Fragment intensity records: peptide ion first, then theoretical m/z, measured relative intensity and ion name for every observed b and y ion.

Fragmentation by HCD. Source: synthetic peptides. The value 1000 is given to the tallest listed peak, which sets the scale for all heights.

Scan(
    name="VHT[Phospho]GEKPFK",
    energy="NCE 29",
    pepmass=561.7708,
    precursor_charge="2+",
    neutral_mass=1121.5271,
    msms=[(147.1128, 310, "y1"), (237.1346, 1000, "b2"), (294.1812, 80, "y2"), (391.2340, 360, "y3"), (418.1486, 90, "b3"), (488.7180, 60, "b8(2+)"), (512.2366, 900, "y8(2+)"), (519.3289, 140, "y4"), (604.2126, 130, "b5"), (648.3715, 30, "y5"), (705.3930, 360, "y6"), (732.3076, 150, "b6"), (886.4070, 290, "y7"), (976.4288, 70, "b8")]
)

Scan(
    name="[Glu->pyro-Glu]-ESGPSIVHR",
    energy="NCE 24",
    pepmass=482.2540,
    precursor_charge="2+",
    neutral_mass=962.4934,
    msms=[(175.1190, 280, "y1"), (199.0713, 10, "b2"), (312.1779, 520, "y2"), (353.1456, 60, "b4"), (354.7112, 290, "y6(2+)"), (383.2219, 270, "y7(2+)"), (411.2463, 1000, "y3"), (426.7379, 40, "y8(2+)"), (440.1776, 240, "b5"), (524.3303, 230, "y4"), (553.2617, 140, "b6"), (611.3624, 110, "y5"), (652.3301, 100, "b7"), (708.4152, 20, "y6"), (789.3890, 160, "b8")]
)

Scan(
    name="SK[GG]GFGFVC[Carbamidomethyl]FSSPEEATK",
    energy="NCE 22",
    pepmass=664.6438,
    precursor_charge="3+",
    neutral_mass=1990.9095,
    msms=[(147.1128, 80, "y1"), (248.1605, 50, "y2"), (319.1976, 40, "y3"), (330.1772, 50, "b2"), (337.6714, 160, "y6(2+)"), (369.6821, 40, "b6(2+)"), (381.1874, 100, "y7(2+)"), (387.1987, 20, "b3"), (419.2163, 110, "b7(2+)"), (424.7034, 30, "y8(2+)"), (448.2402, 30, "y4"), (498.2376, 110, "y9(2+)"), (499.2317, 200, "b8(2+)"), (534.2671, 60, "b4"), (572.7659, 130, "b9(2+)"), (577.2828, 50, "y5"), (578.2530, 430, "y10(2+)"), (591.2885, 40, "b5"), (616.2819, 120, "b10(2+)"), (627.7872, 80, "y11(2+)"), (674.3356, 720, "y6"), (738.3569, 500, "b6"), (761.3676, 520, "y7"), (831.8771, 40, "y15(2+)"), (837.4254, 650, "b7"), (848.3996, 1000, "y8"), (995.4680, 620, "y9"), (997.4560, 330, "b8"), (1144.5244, 50, "b9"), (1155.4987, 260, "y10"), (1231.5564, 40, "b10"), (1254.5671, 20, "y11"), (1318.5885, 20, "b11")]
)

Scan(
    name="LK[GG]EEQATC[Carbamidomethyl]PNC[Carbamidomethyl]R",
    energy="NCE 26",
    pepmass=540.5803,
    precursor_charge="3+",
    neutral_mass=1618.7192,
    msms=[(175.1190, 10, "y1"), (273.6263, 140, "y4(2+)"), (335.1496, 20, "y2"), (353.6416, 110, "y5(2+)"), (356.2292, 30, "b2"), (371.6901, 80, "b5(2+)"), (404.1654, 70, "y6(2+)"), (407.2087, 60, "b6(2+)"), (457.7325, 90, "b7(2+)"), (485.2718, 20, "b3"), (537.7479, 20, "b8(2+)"), (546.2453, 1000, "y4"), (614.3144, 40, "b4"), (706.2759, 400, "y5"), (742.3730, 130, "b5"), (753.8248, 20, "y11(2+)"), (807.3236, 170, "y6"), (813.4101, 180, "b6"), (878.3607, 60, "y7"), (914.4578, 90, "b7"), (1074.4884, 30, "b8")]
)

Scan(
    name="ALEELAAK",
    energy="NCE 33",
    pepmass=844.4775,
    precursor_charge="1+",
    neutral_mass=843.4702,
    msms=[(147.1128, 160, "y1"), (185.1284, 480, "b2"), (218.1499, 240, "y2"), (289.1870, 590, "y3"), (314.1711, 550, "b3"), (402.2711, 450, "y4"), (443.2137, 1000, "b4"), (531.3137, 250, "y5"), (556.2977, 370, "b5"), (627.3348, 330, "b6"), (660.3563, 170, "y6"), (698.3719, 80, "b7"), (773.4404, 30, "y7")]
)

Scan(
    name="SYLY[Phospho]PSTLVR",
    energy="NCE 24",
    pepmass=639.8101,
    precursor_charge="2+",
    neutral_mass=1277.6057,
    msms=[(175.1190, 30, "y1"), (251.1026, 290, "b2"), (274.1874, 10, "y2"), (364.1867, 220, "b3"), (387.2714, 10, "y3"), (458.2204, 20, "y7(2+)"), (488.3191, 10, "y4"), (514.7625, 800, "y8(2+)"), (575.3511, 20, "y5"), (596.2941, 80, "y9(2+)"), (607.2164, 420, "b4"), (672.4039, 1000, "y6"), (915.4335, 340, "y7"), (1028.5176, 240, "y8")]
)

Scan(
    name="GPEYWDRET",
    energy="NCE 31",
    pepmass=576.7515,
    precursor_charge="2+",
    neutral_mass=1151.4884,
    msms=[(120.0655, 300, "y1"), (155.0815, 620, "b2"), (284.1241, 650, "b3"), (405.2092, 210, "y3"), (447.1874, 110, "b4"), (517.2224, 40, "b8(2+)"), (520.2361, 400, "y4"), (548.2407, 210, "y8(2+)"), (706.3155, 1000, "y5"), (869.3788, 810, "y6"), (998.4214, 390, "y7"), (1033.4374, 20, "b8")]
)